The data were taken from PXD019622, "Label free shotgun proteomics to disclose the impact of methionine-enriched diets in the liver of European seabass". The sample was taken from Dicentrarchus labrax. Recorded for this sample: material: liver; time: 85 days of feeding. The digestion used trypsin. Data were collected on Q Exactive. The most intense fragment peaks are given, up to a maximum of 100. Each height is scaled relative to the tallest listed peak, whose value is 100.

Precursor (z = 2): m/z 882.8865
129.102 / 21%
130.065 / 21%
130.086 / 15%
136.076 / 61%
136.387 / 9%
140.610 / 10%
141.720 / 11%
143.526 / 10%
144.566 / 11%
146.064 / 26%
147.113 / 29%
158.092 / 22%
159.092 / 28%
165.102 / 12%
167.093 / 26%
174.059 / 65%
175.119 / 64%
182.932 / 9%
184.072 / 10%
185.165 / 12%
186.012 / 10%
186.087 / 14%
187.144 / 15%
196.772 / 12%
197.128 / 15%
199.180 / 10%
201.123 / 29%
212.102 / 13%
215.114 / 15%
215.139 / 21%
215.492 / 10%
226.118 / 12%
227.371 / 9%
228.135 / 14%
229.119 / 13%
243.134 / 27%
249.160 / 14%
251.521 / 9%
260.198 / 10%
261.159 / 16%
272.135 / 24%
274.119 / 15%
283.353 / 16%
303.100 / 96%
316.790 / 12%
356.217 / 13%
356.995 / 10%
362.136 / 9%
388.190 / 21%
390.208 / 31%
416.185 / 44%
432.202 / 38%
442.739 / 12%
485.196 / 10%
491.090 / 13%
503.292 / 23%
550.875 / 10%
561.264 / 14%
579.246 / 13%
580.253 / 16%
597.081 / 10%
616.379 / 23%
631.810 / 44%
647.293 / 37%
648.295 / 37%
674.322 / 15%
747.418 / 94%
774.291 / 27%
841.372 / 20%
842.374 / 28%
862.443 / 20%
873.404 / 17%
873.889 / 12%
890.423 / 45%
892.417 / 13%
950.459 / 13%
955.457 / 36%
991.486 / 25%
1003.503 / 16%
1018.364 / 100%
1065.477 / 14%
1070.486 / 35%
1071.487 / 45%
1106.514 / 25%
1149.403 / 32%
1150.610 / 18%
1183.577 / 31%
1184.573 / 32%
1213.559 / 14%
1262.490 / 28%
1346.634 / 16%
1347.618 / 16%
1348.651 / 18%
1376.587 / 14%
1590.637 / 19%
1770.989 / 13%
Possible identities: {"C(pyrocam)MLDRDEDMLITGGR": "70%"}
Observed mass: 1763.758 Da
Fragment ions: 158.092 y_1-NH3; 175.119 y_1; 215.114 y_2-NH3; 272.135 y_3-NH3; 390.208 y_4; 503.292 y_5; 616.379 y_6; 631.810 y_11++; 747.418 y_7; 774.291 b_6; 862.443 y_8; 873.889 precursor-H2O++; 991.486 y_9; 1018.364 b_8; 1106.514 y_10; 1149.403 b_9; 1262.490 b_10; 1590.637 b_14